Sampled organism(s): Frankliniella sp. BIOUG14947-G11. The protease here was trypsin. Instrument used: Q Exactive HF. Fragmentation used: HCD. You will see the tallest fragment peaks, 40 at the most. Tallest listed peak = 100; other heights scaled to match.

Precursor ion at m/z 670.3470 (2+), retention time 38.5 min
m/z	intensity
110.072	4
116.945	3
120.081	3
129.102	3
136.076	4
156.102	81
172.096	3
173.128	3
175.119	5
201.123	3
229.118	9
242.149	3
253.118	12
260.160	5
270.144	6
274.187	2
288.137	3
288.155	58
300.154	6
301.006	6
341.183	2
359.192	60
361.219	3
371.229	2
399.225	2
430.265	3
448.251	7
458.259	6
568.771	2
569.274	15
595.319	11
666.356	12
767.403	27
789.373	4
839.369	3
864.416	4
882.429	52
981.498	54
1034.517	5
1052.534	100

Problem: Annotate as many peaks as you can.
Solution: y1 (175.119), y2 (274.187), y3 (361.219), y4 (448.251), y5 (595.319), y6 (666.356), y7 (767.403), y8 (882.429), y9 (981.498), y10 (1052.534), b2 (288.155), b3 (359.192), b4 (458.259), y8-H2O (864.416), y10-H2O (1034.517), b2-H2O (270.144), b3-H2O (341.183), a2 (260.160), a4 (430.265), int. K[+72.0211]AV (371.229), Imm-F (120.081)

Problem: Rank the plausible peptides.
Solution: SK[+72.0211]AVDTAFSSVR
Reliability: fairly confident, 90%
Not ruled out: none

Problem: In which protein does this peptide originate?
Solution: Cuticle protein LPCP-23-like (LOC113213463, A0A6J1T5W8, Frankliniella occidentalis), residues 58 to 69 (not unique: other genes encoding it, 2).

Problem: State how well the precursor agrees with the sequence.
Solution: Taking 670.3462 as the calculated m/z, the error equals +1.1 ppm.